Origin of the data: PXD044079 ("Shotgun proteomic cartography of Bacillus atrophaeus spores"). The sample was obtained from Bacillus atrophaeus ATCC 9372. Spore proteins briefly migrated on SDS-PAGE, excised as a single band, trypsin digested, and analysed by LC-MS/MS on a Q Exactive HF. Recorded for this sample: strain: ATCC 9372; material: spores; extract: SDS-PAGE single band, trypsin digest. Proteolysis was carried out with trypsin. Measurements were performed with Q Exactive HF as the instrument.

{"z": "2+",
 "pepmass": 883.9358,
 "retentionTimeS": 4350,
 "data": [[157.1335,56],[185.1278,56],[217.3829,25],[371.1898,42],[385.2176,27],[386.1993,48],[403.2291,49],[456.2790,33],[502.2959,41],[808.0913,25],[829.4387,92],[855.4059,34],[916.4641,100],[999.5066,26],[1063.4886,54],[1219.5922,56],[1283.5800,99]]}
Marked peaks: 403.2291 y3; 502.2959 y4; 829.4387 y7; 916.4641 y8; 1063.4886 y9; 1283.5800 y11; 185.1278 b2; 371.1898 b4; 385.2176 y3-H2O; 386.1993 y3-NH3; 999.5066 y9-CH4SO; 1219.5922 y11-CH4SO; 157.1335 a2
Best candidate: ALEGLGYM[Oxidation]SPTEVQQK (99%)
Modified residues: oxidation on M8
Matched intensity: 86%
Neutral mass: 1765.857 Da
Residues the ladder does not order: A1-L2, E3-G4, G6-Y7, P10-E12, Q14-K16